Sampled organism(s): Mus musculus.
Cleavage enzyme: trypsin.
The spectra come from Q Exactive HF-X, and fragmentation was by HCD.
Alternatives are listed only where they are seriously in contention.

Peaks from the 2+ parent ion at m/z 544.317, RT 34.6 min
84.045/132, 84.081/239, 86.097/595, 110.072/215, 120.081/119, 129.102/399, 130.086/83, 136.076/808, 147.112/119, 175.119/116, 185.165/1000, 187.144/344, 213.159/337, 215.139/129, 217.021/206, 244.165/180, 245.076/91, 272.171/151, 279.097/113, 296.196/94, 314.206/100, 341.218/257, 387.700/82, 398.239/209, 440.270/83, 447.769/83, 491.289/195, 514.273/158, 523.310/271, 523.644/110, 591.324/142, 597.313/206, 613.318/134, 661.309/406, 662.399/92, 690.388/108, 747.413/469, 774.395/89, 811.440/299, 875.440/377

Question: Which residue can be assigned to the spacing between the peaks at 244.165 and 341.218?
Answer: For a gap of 97.053, the match is proline (P), with residue mass 97.053.

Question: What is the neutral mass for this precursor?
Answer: 1086.619 Da [(m/z − 1.00728) × 2].

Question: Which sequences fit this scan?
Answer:
1. RYSLAVGPPK (prob. 99%)

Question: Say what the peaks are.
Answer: 84.081 -> K-NH3 immonium | 86.097 -> L/I immonium | 129.102 -> y1-H2O | 130.086 -> y1-NH3 | 136.076 -> Y immonium | 147.112 -> y1 | 244.165 -> y2 | 341.218 -> y3 | 398.239 -> y4 | 591.324 -> b5 | 662.399 -> a6 | 690.388 -> b6 | 747.413 -> b7
Another precursor seems to contribute: VITIM(+15.99)QNPR, charge 2, m/z 544.30; its peaks: 175.119 -> y1 | 213.159 -> b2 | 272.171 -> y2 | 314.206 -> b3 | 514.273 -> y4 | 661.309 -> y5 | 774.395 -> y6 | 875.440 -> y7